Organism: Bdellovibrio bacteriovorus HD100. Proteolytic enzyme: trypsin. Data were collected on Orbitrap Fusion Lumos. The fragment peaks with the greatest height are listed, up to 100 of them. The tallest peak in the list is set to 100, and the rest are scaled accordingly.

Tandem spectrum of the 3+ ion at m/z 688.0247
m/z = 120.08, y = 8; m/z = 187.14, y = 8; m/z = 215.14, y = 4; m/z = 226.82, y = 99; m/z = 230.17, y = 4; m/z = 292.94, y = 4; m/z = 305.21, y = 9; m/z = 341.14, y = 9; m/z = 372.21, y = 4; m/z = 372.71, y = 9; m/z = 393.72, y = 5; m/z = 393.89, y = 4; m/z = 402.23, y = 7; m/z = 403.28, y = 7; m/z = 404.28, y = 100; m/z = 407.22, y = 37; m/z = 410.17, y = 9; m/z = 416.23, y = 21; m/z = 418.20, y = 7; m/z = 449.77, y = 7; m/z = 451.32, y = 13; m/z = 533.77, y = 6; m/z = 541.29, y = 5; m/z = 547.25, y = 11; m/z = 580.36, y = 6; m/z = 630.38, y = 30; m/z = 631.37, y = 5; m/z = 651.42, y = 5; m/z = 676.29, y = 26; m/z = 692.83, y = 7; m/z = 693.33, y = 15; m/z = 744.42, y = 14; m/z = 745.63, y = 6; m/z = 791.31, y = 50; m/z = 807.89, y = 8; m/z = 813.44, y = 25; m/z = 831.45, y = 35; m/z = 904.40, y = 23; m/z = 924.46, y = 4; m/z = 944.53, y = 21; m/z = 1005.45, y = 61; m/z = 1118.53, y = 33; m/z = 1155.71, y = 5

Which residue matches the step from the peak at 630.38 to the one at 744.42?
The two peaks differ by 114.04; this matches asparagine (N), residue mass 114.04.

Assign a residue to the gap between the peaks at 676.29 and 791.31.
The peaks are 115.02 apart, matching aspartate (D) with residue mass 115.03.

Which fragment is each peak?
y3 +NER = 418.20 | y4 +E = 547.25 | y5 +E = 676.29 | y6 +D = 791.31 | y7 +L = 904.40 | y8 +T = 1005.45 | y9 +I = 1118.53 | b1 +[TMTpro]-V = 404.28 | b3 +PE = 630.38 | b4 +N = 744.42 | b5 +S = 831.45 | b6 +L = 944.53 | b5-H2O = 813.44 | internal IT-CO = 187.14 | internal IT = 215.14 | internal PEN = 341.14 | whole tag = 305.21

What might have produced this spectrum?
{"[TMTpro]-VPENSLITLDEENER": "99%"}

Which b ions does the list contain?
b1, b3, b4, b5 and b6.

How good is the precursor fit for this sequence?
A theoretical m/z of 688.0256 puts the error at -1.4 ppm.